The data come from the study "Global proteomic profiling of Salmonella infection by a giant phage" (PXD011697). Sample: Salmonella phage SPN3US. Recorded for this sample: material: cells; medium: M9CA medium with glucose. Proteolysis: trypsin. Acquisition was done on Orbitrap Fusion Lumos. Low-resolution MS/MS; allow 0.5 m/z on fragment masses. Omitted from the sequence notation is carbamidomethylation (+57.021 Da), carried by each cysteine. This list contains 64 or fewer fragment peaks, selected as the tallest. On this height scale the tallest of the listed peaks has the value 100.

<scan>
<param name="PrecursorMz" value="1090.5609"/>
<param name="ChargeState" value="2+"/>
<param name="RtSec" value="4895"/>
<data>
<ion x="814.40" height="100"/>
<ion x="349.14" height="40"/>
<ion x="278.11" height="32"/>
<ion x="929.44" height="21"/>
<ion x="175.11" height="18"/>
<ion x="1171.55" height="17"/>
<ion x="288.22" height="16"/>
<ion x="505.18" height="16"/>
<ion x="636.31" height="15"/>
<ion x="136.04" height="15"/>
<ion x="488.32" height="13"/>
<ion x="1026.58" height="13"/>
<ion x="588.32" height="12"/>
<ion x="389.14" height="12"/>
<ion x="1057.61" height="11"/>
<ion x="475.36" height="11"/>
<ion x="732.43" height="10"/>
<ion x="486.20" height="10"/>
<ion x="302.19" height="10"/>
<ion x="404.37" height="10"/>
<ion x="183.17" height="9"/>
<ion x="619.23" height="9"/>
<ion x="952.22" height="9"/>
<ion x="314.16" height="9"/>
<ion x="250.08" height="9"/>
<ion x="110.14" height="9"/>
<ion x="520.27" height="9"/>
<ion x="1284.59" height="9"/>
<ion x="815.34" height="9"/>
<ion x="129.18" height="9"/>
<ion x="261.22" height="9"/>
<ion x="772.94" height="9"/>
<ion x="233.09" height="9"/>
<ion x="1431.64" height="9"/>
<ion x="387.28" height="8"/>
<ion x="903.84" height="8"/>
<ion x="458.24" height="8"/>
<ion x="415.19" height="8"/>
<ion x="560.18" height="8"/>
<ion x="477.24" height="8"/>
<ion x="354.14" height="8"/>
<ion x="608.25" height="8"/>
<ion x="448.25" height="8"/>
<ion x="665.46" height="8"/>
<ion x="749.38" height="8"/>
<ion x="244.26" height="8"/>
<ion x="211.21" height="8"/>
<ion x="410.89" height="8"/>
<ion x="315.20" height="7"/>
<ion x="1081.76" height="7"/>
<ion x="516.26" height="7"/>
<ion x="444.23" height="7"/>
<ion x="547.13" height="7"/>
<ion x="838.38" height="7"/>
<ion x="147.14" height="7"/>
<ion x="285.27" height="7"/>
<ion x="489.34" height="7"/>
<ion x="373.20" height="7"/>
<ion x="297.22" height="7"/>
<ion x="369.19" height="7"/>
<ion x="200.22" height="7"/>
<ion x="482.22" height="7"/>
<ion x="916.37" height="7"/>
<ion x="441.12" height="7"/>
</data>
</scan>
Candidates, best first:
1) NYAVGMIFLNKDPELAAASR (prob. 0.50)
2) NYAVGMLFLNKDPELAAASR (prob. 0.50)
Measured neutral mass: 2179.107 Da
Assigned peaks, taking the likeliest candidate: {"Imm-Y": 136.04, "y1": 175.11, "y2-H2O": 244.26, "a2": 250.08, "b2-NH3": 261.22, "b2": 278.11, "b3": 349.14, "y4-NH3": 387.28, "y4": 404.37, "b4": 448.25, "y5-NH3": 458.24, "y5": 475.36, "a5": 477.24, "b5-NH3": 488.32, "b5": 505.18, "y10-H2O(2+)": 520.27, "y6": 588.32, "a6": 608.25, "b6-NH3": 619.23, "b6": 636.31, "b13(2+) or b7-NH3": 732.43, "b7": 749.38, "y14(2+)": 772.94, "y8": 814.40, "y8 M+1": 815.34, "y15(2+)": 838.38, "y9": 929.44, "y18(2+)": 952.22, "y10": 1057.61, "p-H2O(2+)": 1081.76, "y11": 1171.55, "y12": 1284.59, "y13": 1431.64}